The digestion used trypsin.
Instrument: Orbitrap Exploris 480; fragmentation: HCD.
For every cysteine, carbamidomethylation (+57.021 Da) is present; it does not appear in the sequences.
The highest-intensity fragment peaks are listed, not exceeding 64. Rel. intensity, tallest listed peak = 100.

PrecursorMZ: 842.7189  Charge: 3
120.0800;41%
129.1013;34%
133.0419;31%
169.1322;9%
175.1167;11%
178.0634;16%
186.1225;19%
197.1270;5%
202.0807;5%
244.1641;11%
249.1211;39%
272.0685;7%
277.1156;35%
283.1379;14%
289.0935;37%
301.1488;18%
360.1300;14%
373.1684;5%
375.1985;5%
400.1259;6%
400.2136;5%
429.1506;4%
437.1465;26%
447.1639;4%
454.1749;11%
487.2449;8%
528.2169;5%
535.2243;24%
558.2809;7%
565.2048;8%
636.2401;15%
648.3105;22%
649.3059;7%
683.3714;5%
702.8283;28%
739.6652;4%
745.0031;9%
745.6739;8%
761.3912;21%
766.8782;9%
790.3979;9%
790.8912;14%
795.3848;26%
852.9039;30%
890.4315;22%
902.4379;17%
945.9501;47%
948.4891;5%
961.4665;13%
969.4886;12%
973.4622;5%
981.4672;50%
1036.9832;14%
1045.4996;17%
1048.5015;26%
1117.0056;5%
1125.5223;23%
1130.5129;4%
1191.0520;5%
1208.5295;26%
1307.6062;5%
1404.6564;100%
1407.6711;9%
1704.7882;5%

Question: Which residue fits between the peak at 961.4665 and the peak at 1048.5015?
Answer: The distance between the peaks is 87.0350, which fits the residue mass of serine (S), 87.0320.

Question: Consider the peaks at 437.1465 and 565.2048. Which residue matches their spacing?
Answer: They sit 128.0583 apart, and that matches glutamine (Q) (residue mass 128.0586).

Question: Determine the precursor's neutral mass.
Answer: That works out to 2525.135 Da: (m/z − 1.00728) × 3.

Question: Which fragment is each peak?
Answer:
y1 +R: 175.1167
y3 +AE: 375.1985
y4 +C: 535.2243
y5 +I: 648.3105
y6 +I: 761.3912
y7 +E: 890.4315
y8 +A: 961.4665
y9 +S: 1048.5015
y10 +C: 1208.5295
y11 +V: 1307.6062
y12 +P: 1404.6564
y12(2+): 702.8283
y13(2+) +K: 766.8782
y14(2+) +G: 795.3848
y15 +D: 1704.7882
y15(2+): 852.9039
y16(2+) +V: 902.4379
y17(2+) +S: 945.9501
y18(2+) +A: 981.4672
y19(2+) +Q: 1045.4996
y20(2+) +C: 1125.5223
b2 +FE: 277.1156
b3 +C: 437.1465
b4 +Q: 565.2048
b5 +A: 636.2401
y19-NH3(2+): 1036.9832
y20-NH3(2+): 1117.0056
a2: 249.1211
internal PV-CO: 169.1322
internal GK: 186.1225
internal PV: 197.1270
internal CQ: 289.0935
internal DGK: 301.1488
internal CQA: 360.1300
internal ASVD: 373.1684
internal VDGK: 400.2136
internal CQAS: 447.1639
immonium F: 120.0800
immonium C(cam): 133.0419

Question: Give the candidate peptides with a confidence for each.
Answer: FECQASVDGKPVCSAEIICAER (prob. 0.99)